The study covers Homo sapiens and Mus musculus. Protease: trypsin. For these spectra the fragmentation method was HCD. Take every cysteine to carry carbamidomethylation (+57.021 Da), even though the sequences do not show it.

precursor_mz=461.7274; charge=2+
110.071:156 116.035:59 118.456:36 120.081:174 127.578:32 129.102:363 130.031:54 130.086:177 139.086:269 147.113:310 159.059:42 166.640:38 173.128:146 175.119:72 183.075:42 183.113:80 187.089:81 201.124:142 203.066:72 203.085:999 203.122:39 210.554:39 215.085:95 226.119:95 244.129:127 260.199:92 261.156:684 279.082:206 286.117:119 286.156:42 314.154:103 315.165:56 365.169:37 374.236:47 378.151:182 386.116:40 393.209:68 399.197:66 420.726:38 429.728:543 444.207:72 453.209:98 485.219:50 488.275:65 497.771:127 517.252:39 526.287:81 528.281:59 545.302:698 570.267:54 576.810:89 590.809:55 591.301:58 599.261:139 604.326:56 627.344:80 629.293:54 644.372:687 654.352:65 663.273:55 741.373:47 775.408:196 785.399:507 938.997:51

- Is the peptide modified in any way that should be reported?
  Yes, the peptide bears oxidation on M1.

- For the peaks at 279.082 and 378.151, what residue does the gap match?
  Gap: 99.069 | Match: valine (V) | Residue mass: 99.068

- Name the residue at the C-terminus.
  Lysine, symbol K.

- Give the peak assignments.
  545.302: y5
644.372: y6
429.728: precursor-64^2+
129.102: y1-18
147.113: y1
279.082: b2
775.408: y7
378.151: b3
130.086: y1-17
599.261: b6-64
314.154: b3-64
453.209: precursor-17^2+
215.085: b2-64
260.199: y2
627.344: y6-17
399.197: internal GNNL
488.275: y4
528.281: y5-17
485.219: b5-64
374.236: y3

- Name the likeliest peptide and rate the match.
  M(+15.99)MVGNNLK
Estimated probability: 0.98

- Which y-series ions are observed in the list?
  y1, y2, y3, y4, y5, y6 and y7.

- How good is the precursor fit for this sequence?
  The computed m/z is 461.7279; the error is therefore -1.0 ppm.

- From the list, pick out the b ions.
  b2 and b3.